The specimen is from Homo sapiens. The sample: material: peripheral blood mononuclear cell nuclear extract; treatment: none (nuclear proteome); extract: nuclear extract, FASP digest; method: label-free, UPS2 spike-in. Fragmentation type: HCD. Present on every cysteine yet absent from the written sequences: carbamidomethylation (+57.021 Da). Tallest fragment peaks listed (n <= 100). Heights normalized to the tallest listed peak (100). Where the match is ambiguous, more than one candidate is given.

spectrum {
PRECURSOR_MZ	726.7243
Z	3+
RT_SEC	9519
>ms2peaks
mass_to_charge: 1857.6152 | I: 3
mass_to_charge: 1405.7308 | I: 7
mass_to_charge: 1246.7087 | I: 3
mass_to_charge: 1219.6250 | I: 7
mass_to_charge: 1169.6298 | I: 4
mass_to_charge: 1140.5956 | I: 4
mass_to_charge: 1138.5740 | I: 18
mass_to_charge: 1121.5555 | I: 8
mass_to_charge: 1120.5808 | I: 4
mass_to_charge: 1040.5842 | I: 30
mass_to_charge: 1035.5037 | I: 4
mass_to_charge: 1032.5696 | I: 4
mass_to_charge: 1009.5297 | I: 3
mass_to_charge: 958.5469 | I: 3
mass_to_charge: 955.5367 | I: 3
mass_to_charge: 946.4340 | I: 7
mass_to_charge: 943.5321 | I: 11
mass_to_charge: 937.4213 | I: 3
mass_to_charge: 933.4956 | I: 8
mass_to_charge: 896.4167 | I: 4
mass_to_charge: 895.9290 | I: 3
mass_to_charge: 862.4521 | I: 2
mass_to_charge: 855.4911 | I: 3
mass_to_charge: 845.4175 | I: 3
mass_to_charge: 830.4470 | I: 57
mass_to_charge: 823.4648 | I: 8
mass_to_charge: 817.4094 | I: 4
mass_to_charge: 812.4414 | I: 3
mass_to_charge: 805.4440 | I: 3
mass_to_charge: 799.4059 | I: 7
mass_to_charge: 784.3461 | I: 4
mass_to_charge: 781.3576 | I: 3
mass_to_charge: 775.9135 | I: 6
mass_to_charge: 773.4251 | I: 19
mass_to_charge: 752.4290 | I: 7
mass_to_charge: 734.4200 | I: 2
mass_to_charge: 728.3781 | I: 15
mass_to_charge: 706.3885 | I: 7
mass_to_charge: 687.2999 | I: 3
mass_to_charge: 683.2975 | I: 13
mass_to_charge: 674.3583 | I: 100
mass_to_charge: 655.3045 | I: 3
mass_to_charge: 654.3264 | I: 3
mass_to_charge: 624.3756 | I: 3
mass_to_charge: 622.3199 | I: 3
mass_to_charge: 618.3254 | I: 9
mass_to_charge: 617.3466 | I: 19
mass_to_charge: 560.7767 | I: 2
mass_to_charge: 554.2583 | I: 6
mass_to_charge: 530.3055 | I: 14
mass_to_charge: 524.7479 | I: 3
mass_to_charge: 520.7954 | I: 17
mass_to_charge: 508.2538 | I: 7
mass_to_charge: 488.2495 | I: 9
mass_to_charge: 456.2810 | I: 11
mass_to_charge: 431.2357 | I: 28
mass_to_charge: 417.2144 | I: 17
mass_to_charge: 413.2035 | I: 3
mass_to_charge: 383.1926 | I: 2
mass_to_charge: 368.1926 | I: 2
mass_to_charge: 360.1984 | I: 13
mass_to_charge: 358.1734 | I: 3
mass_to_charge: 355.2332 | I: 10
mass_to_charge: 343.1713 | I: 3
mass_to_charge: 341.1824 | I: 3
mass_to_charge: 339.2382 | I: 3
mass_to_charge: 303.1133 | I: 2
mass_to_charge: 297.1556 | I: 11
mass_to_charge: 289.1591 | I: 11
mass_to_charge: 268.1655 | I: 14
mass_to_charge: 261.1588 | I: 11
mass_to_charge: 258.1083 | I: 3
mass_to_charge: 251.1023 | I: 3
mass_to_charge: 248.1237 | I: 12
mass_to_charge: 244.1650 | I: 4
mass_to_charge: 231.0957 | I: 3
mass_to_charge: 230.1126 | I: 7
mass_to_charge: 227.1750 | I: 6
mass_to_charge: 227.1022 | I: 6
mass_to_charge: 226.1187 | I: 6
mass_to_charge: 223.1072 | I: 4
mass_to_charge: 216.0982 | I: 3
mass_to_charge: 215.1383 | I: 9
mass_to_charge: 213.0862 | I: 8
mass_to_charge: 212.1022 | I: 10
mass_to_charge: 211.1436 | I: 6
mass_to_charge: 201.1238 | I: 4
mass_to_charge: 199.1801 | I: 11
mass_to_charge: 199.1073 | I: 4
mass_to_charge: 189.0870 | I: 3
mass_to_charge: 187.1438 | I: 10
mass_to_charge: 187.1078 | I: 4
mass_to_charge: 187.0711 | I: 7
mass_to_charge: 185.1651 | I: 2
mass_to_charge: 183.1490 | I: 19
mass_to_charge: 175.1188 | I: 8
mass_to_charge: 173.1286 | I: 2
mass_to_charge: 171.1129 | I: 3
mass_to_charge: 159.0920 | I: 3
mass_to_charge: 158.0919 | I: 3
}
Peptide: LLQTPAQAGEEPLGVGSVAAGGR (confident, 99%)
Mods: none
Elemental formula: C93H156N28O32
Share of listed intensity explained: 63%
Backbone bonds with an ion: 17 of 22
Source protein: Histidine--tRNA ligase, cytoplasmic (HARS1, P12081)
Protein positions: 340-362
Order not fixed by the main ion series: P5-A6, G9-E10, G16-S17
Fragment ions: y8 = 674.3583, y10 = 830.4470, y12 = 1040.5842, y5 = 431.2357, internal-PL-CO = 183.1490, y9 = 773.4251, b11 = 1138.5740, y12²⁺ = 520.7954, internal-PLG = 268.1655, y6 = 530.3055, y4 = 360.1984, y11 = 943.5321, a2 = 199.1801, internal-PAQ = 297.1556, y3 = 289.1591, b4 = 456.2810, internal-QT-H2O = 212.1022, b3 = 355.2332, b11-NH3 = 1121.5555, y1 = 175.1188, b8 = 823.4648, b7 = 752.4290, b14 = 1405.7308, internal-GE = 187.0711, internal-QT = 230.1126, internal-PAQAGE = 554.2583, b2 = 227.1750, internal-EP = 227.1022, internal-PL = 211.1436, internal-TP = 199.1073, y13 = 1169.6298, internal-SV = 187.1078, y10-H2O = 812.4414, internal-LG = 171.1129, internal-AGE = 258.1083, b10 = 1009.5297, b6 = 624.3756, y4-NH3 = 343.1713, y1-NH3 = 158.0919, b7-H2O = 734.4200, internal-PAQA = 368.1926